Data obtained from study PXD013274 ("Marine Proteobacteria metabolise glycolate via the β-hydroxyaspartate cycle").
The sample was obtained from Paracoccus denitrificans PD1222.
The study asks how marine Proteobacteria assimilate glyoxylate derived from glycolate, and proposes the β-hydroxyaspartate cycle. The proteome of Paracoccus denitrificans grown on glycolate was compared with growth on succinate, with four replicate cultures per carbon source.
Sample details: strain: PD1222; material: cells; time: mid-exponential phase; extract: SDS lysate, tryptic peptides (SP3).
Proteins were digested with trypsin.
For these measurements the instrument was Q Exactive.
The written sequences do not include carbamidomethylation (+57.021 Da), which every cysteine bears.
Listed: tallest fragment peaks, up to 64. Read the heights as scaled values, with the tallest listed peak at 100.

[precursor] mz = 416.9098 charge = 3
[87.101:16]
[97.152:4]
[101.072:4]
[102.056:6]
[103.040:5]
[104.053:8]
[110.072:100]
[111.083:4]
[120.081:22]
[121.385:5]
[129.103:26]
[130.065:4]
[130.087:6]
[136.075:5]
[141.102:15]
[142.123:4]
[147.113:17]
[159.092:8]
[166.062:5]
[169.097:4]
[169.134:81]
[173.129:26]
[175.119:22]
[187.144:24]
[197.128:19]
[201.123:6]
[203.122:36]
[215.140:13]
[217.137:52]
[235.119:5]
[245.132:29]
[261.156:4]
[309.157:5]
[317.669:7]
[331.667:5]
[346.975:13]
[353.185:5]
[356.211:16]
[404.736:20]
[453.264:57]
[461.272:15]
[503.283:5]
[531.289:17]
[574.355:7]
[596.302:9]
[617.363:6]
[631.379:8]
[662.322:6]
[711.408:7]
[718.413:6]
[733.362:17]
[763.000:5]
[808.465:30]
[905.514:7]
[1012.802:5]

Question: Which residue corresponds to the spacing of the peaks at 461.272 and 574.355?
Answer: The interval measures 113.083 and matches leucine or isoleucine (L/I), residue mass 113.084.

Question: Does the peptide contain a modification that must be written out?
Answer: The answer is no.

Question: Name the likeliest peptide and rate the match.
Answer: IMVPPHIGVGTK - firm, 99%

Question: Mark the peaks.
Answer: 104.053 -> imm. M, 110.072 -> imm. H, 129.103 -> y1-H2O, 130.087 -> y1-NH3, 147.113 -> y1, 169.134 -> int(VP-CO), 197.128 -> int(VP), 217.137 -> a2, 235.119 -> int(PH), 245.132 -> b2, 356.211 -> y7²⁺, 404.736 -> y8²⁺, 453.264 -> y9²⁺, 461.272 -> y5, 574.355 -> y6, 711.408 -> y7, 808.465 -> y8, 905.514 -> y9

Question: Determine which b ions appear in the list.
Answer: b2.